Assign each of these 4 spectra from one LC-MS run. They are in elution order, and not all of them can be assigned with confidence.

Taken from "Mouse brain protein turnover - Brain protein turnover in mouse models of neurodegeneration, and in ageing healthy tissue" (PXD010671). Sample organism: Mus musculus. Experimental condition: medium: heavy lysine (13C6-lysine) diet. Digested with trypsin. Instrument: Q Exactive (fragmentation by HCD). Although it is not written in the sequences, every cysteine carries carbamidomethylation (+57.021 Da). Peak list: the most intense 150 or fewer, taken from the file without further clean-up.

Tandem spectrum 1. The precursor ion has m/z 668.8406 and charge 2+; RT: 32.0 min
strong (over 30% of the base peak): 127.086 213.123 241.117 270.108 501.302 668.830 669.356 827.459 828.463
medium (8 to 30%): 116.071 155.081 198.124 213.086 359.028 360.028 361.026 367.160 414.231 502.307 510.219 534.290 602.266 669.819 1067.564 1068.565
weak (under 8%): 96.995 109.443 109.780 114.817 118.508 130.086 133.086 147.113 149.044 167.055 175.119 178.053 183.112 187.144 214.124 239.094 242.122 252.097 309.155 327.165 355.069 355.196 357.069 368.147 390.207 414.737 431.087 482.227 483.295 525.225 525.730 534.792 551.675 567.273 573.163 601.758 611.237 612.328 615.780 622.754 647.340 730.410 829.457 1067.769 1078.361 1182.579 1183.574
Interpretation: GPDPE(me)PTQPGTVK [0.90]
Formula: C58H93N15O21
Protein match: Neural cell adhesion molecule 1 (Ncam1, P13595)
Location: 982-994
Peak identities:
ion	m/z
y1	147.113
y5	501.302
y7	730.410
y8	827.459
y8^2	414.231
y10	1067.564
y10^2	534.290
b2	155.081
b3	270.108
b4	367.160
b5	510.219
y1-NH3	130.086
y5-H2O	483.295
y6-NH3	612.328
b3-H2O	252.097
a2	127.086
a5	482.227
int. PD	213.086
int. PE(me)-CO	213.123
int. PE(me)	241.117
int. PTQ-H2O	309.155
int. PTQ	327.165
int. PGTV	355.196
int. PE(me)PTQ	567.273
int. PE(me)-CO+i	214.124
int. PE(me)+i	242.122
y8^2+i	414.737
y5+i	502.307
y10^2+i	534.792
y8+i	828.463
y10+i	1068.565

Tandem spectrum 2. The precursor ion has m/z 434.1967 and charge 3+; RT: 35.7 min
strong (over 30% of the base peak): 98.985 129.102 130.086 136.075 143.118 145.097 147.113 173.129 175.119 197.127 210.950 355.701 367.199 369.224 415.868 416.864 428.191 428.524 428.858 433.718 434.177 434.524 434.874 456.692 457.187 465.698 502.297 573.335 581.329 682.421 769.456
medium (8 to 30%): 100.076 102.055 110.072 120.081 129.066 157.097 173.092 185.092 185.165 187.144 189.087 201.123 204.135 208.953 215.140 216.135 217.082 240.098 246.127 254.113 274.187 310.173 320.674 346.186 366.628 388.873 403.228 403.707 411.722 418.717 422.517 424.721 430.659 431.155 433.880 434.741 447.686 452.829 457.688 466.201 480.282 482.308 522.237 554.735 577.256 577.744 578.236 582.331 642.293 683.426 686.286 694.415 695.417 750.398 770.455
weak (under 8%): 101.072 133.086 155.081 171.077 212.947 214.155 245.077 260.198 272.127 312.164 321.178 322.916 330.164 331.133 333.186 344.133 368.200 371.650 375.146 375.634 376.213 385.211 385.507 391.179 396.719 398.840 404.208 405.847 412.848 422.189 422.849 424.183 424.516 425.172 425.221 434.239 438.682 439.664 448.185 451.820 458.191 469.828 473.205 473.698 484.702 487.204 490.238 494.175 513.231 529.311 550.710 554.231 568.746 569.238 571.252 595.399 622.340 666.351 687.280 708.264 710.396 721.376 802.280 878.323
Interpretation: EQIPEDQLYK with a calcium ion in place of two protons (+37.947 Da) (unlocalised) [0.40]
Peak identities:
ion	m/z
y1	147.113
y2	310.173
y5	666.351
y7^2	465.698
y8^2	522.237
y9^3	391.179
b7	878.323
y1-H2O	129.102
y1-NH3	130.086
y7-H2O^2	456.692
y7-NH3^2	457.187
y8-H2O^2	513.231
y9-H2O^2	577.256
y9-NH3^2	577.744
b2-H2O	240.098
a1	102.055
precursor-H2O^3	428.191
immonium Q	101.072
immonium Y	136.075
precursor-H2O^3+i	428.524
precursor-H2O^3+2i	428.858
y7-NH3^2+i	457.688
y7-NH3^2+2i	458.191
y7^2+i	466.201

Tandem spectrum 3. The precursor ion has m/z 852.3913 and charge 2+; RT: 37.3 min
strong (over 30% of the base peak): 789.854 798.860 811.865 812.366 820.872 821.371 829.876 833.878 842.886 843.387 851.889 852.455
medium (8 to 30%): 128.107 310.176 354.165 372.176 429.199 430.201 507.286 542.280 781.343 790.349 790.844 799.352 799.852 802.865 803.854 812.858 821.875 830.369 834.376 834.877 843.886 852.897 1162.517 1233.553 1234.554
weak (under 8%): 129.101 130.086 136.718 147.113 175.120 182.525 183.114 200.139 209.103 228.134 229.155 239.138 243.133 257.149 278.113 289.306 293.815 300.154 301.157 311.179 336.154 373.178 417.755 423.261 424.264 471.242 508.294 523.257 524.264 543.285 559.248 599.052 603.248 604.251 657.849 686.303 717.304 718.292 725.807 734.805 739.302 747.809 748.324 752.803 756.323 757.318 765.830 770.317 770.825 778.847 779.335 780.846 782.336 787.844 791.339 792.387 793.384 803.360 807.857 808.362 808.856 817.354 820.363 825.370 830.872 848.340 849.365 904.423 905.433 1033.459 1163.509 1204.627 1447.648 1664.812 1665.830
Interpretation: (ac)-LTDVAEECQNNQLK [0.80]
Peak identities:
ion	m/z
y1	147.113
y7	904.423
y8	1033.459
y9	1162.517
y10	1233.553
y12	1447.648
b2	257.149
b3	372.176
b4	471.242
b5	542.280
y1-H2O	129.101
y1-NH3	130.086
b2-H2O	239.138
b3-H2O	354.165
b5-H2O	524.264
a1	128.107
a2	229.155
b3+i	373.178
b5+i	543.285
y7+i	905.433
y10+i	1234.554

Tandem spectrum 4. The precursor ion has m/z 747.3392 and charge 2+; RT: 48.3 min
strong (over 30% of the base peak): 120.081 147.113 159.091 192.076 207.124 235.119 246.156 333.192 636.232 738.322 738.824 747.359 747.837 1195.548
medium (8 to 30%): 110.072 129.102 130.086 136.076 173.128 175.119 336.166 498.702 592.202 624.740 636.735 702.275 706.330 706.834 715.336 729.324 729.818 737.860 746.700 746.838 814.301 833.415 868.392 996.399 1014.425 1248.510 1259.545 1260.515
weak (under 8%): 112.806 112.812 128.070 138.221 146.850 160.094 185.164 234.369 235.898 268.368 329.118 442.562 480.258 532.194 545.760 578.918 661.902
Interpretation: (+26)-AHTM(ox)TDDVTFWK [0.70]
Peak identities:
ion	m/z
y1	147.113
y2	333.192
y3	480.258
b2	235.119
b3	336.166
b7	814.301
b9	1014.425
y1-H2O	129.102
y1-NH3	130.086
b9-H2O	996.399
b9-H2O^2	498.702
a2	207.124
precursor-CH4SO^2	715.336
immonium H	110.072
immonium F	120.081
immonium W	159.091
immonium W+i	160.094